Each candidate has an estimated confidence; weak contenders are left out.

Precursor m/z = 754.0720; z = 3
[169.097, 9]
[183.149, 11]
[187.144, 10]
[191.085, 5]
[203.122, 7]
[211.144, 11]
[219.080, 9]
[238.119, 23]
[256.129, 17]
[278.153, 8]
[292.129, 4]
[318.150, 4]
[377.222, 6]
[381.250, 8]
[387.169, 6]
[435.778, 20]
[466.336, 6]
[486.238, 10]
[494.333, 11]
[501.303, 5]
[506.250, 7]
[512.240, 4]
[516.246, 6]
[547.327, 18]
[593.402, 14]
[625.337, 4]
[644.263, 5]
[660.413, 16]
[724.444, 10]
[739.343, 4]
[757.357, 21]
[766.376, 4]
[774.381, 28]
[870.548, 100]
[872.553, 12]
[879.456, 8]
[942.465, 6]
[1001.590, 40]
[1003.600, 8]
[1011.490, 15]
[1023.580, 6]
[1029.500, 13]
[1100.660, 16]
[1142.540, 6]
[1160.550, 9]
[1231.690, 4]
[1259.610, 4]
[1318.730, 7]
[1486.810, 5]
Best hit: MSANSGLLPASMVMPLLGLVMK
Match probability: 99%
Chemical formula: C99H174N24O27S4 | Theoretical neutral mass: 2259.1863 Da | Explained intensity: 82% | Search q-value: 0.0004
Identified fragments:
- 169.097: int PA
- 183.149: int LP-CO
- 191.085: a2
- 211.144: int LP
- 219.080: b2
- 238.119: int PAS-H2O
- 256.129: int PAS
- 278.153: y2
- 318.150: int SMV
- 377.222: y3
- 381.250: int GLLP
- 387.169: int PASM
- 435.778: y8 2+
- 486.238: int PASMV
- 494.333: int PLLGL
- 501.303: y9 2+
- 547.327: y5
- 593.402: int PLLGLV
- 660.413: y6
- 757.357: b8-NH3
- 774.381: b8
- 870.548: y8
- 942.465: b10
- 1001.590: y9
- 1011.490: b11-H2O
- 1029.500: b11
- 1100.660: y10
- 1142.540: b12-H2O
- 1160.550: b12
- 1231.690: y11
- 1259.610: b13
- 1318.730: y12
- 1486.810: y14

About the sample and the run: organism=Mus musculus. Experimental condition: material: brain. Digestion protease: trypsin. Instrument for these spectra: Q Exactive.